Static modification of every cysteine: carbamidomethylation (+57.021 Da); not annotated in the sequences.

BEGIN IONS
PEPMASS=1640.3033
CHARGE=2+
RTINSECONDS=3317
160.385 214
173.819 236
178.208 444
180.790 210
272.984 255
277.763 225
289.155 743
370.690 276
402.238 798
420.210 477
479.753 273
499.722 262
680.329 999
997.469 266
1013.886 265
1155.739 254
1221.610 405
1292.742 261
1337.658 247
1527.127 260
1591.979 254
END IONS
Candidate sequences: {"[Delta:H(2)C(2)]-VYLYDLTNNVPLADYYADQTTSLTVGDTK": "40%"}
Observed mass: 3278.592 Da
Peak annotations:
420.210  y4+
289.155  b2+ +[Delta:H(2)C(2)]-VY
402.238  b3+ +L
680.329  b5+ +YD
1221.610  b10+

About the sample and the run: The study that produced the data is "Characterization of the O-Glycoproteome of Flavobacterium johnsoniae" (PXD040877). Sample species: Flavobacterium johnsoniae UW101. The peptides come from proteins digested with trypsin. Note that the instrument was Orbitrap Fusion Lumos.